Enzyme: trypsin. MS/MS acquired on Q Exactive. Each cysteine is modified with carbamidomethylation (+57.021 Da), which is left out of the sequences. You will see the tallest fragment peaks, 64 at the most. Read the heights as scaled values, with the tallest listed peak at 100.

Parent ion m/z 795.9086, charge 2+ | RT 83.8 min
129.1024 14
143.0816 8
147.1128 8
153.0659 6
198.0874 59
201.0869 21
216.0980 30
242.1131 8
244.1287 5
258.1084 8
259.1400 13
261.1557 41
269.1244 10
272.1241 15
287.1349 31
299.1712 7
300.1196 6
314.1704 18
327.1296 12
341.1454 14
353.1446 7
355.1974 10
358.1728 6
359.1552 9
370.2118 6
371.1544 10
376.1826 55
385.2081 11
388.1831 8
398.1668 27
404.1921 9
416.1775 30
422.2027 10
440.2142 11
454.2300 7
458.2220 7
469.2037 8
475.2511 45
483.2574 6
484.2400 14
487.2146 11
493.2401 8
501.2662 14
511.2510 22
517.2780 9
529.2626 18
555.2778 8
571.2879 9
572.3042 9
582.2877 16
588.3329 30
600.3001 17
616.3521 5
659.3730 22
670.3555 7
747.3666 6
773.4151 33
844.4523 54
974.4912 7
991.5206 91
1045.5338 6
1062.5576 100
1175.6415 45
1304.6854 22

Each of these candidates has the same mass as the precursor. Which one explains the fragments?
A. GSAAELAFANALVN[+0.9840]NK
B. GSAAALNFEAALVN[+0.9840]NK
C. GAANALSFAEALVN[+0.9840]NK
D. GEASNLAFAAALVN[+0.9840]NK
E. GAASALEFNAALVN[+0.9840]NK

The peptide is GSAAELAFANALVN[+0.9840]NK (A). Matched b and y ions stand at 18 for A, 10 for B, 6 for C, 7 for D and 13 for E.

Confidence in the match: 0.95
What each peak is:
129.1024 → y1-H2O
143.0816 → int(AA)
147.1128 → y1
198.0874 → b3-H2O
201.0869 → int(AE)
216.0980 → b3
244.1287 → y2-NH3
259.1400 → a4
261.1557 → y2
269.1244 → b4-H2O
272.1241 → int(AAE)
287.1349 → b4
299.1712 → int(NAL)
314.1704 → int(AEL)
358.1728 → y3-H2O
359.1552 → y3-NH3
376.1826 → y3
385.2081 → int(AAEL)
388.1831 → a5
398.1668 → b5-H2O
404.1921 → int(AFAN)
416.1775 → b5
458.2220 → y4-NH3
475.2511 → y4
501.2662 → a6
511.2510 → b6-H2O
529.2626 → b6
572.3042 → a7
582.2877 → b7-H2O
588.3329 → y5
600.3001 → b7
659.3730 → y6
747.3666 → b8
773.4151 → y7
844.4523 → y8
974.4912 → y9-NH3
991.5206 → y9
1045.5338 → y10-NH3
1062.5576 → y10
1175.6415 → y11
1304.6854 → y12